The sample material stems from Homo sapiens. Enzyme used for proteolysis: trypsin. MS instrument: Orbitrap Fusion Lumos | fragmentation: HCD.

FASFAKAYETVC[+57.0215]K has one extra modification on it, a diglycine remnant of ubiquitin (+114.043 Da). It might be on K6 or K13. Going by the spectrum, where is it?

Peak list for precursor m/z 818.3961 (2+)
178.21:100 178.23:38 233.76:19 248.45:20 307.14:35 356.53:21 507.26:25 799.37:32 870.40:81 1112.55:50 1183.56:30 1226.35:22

Modification at K6 explains y2 at 307.14, y6 at 799.37 and y7 at 870.40; modification at K13 does not. Result: site K6, FASFAK[+114.0429]AYETVC[+57.0215]K.

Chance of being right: 0.99
Peak identities:
* 307.14 = y2
* 507.26 = y4
* 799.37 = y6
* 870.40 = y7
* 1112.55 = y8
* 1183.56 = y9